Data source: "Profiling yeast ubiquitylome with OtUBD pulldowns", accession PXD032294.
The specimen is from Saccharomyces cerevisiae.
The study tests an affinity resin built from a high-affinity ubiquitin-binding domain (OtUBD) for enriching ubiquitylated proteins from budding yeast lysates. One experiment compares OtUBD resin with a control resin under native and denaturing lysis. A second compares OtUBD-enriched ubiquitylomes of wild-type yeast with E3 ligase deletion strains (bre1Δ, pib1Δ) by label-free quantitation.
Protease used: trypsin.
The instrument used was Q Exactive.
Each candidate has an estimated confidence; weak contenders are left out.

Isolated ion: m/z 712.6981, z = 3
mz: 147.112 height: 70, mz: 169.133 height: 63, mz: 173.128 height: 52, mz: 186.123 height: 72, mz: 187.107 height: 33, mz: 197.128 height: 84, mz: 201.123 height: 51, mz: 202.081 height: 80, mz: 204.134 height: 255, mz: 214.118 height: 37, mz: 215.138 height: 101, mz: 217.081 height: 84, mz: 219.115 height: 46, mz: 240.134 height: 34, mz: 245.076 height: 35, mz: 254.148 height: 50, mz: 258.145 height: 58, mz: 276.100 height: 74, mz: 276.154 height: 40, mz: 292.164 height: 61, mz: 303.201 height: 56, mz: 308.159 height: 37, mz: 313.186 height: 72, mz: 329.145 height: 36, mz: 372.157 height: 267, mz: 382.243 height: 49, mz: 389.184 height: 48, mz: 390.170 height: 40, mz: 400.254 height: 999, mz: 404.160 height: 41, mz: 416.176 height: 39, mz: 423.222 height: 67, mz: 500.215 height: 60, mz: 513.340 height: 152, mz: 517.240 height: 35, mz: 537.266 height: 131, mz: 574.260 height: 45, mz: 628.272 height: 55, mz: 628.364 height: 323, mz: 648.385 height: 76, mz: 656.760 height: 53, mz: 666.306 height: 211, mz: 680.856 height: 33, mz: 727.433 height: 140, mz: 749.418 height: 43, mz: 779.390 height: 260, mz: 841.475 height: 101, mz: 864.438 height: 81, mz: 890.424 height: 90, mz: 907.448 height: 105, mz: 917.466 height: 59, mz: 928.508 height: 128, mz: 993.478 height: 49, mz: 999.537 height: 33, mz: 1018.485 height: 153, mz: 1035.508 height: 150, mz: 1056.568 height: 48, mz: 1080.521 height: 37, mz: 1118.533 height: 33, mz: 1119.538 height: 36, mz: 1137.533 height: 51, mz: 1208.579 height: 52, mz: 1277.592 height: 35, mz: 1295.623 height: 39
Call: YKGVTVTDESGASNVDIPVGK (near certain)
Formula: C92H150N24O34
Error: -1.0 ppm
Protein: Protein DOM34 (DOM34, P33309)
Organism: Saccharomyces cerevisiae
Measured neutral mass: 2135.072 Da
Residues whose order the peaks leave open: Y1-K2, G3-T7
Peak assignments: y1 at 147.112, internal PV-28 at 169.133, internal VT-28 at 173.128, y2-18 at 186.123, y2-17 at 187.107, internal PV at 197.128, internal VT at 201.123, internal SN at 202.081, y2 at 204.134, internal NV at 214.118, internal TD at 217.081, internal GVT-18 at 240.134, internal DE at 245.076, internal PVG at 254.148, internal GVT at 258.145, b2 at 292.164, y3 at 303.201, internal NVD at 329.145, y4-18 at 382.243, y4 at 400.254, internal SNVD at 416.176, y5 at 513.340, y6 at 628.364, y7 at 727.433, b7 at 749.418, y8 at 841.475, b8 at 864.438, y9 at 928.508, b9 at 993.478, y10 at 999.537, y11 at 1056.568, b10 at 1080.521, b11-18 at 1119.538, b11 at 1137.533, b12 at 1208.579, b13-18 at 1277.592, b13 at 1295.623